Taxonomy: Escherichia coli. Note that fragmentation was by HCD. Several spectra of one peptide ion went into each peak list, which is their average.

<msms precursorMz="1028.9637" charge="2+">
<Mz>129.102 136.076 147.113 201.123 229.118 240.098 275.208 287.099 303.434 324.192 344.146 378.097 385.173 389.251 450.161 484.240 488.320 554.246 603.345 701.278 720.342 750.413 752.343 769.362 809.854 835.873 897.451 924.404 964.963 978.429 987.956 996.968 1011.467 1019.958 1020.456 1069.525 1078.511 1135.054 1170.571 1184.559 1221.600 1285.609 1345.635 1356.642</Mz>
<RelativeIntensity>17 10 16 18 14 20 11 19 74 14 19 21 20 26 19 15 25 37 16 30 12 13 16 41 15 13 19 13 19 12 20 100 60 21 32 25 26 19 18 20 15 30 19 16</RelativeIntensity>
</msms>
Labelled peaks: 147.113 is y1 | 275.208 is y2 | 389.251 is y3 | 488.320 is y4 | 603.345 is y5 | 750.413 is y6 | 897.451 is y7 | 1069.525 is y9 | 1184.559 is y10 | 1285.609 is y11 | 1356.642 is y12 | 752.343 is y13^2 | 809.854 is y14^2 | 324.192 is b3 | 554.246 is b5 | 701.278 is b6 | 129.102 is y1-18 | 1221.600 is y11-64 | 720.342 is y13-64^2 | 924.404 is b9-64 | 996.968 is precursor-64^2 | 1019.958 is precursor-18^2 | 1020.456 is precursor-17^2 | 344.146 is IDD internal | 378.097 is DDM(ox) internal
Putative peptide: Q(pyro)VIDDM(ox)ATDATM(ox)FDVNKK (99%)
Modifications: cyclisation to pyroglutamate on Q1, oxidation on M6 and oxidation on M12
Formula: C86H137N21O33S2
Theoretical neutral mass: 2055.9129 Da
Intensity explained: 56%
Cleavages seen: 14 of 17
Source protein: Uncharacterized lipoprotein YdcL (ydcL, P64451)
Position in protein: 205-222
Taxon: Escherichia coli
Order not fixed by the main ion series: Q1-I3, A10-T11